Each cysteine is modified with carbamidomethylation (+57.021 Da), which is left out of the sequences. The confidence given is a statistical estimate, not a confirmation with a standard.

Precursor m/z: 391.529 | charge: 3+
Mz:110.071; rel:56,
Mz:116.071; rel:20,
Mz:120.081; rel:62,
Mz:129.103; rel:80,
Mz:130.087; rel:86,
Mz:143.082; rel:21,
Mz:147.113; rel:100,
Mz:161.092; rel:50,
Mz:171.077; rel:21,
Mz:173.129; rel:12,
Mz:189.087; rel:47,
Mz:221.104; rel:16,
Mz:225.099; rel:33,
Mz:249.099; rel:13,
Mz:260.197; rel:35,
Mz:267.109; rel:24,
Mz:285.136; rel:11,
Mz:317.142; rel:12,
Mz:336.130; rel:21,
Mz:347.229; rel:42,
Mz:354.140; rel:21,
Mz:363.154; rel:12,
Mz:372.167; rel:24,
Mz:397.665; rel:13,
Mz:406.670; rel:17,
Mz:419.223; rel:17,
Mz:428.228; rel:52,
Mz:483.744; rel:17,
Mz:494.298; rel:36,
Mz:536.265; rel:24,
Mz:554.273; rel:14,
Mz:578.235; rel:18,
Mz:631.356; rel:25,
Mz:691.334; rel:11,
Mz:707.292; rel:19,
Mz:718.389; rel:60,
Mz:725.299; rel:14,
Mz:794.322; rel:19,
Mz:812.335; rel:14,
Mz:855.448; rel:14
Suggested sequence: TSEHSHFSLK [0.99]
Formula: C51H77N15O17
Theoretical neutral mass: 1171.5622 Da
Intensity explained: 81%
Protein: Glutamate decarboxylase 2 (GAD2, Q05329)
Location: 277-286
Measured neutral mass: 1171.565 Da
Stretches of unproven order: none
Peak annotations: 110.071 imm(H) | 120.081 imm(F) | 129.103 y1-H2O | 130.087 y1-NH3 | 147.113 y1 | 161.092 a2 | 171.077 b2-H2O | 189.087 b2 | 225.099 int. HS | 249.099 int. EH-H2O | 260.197 y2 | 267.109 int. EH | 285.136 int. HF | 336.130 int. SEH-H2O | 347.229 y3 | 354.140 int. SEH | 372.167 int. SHF | 419.223 y7-H2O++ | 428.228 y7++ | 483.744 y8-H2O++ | 494.298 y4 | 536.265 y9++ | 631.356 y5 | 718.389 y6 | 855.448 y7

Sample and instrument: Organism(s): Homo sapiens. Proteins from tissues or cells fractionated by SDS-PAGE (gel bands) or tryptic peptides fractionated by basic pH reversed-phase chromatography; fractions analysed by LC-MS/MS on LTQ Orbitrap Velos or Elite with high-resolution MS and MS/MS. Sample details: clinical group: histologically normal; time: adult; material: frontal cortex; extract: basic reversed-phase peptide fractionation; method: basic reversed-phase fractionation, LTQ Orbitrap Elite; fraction: 02. Fragmented using HCD.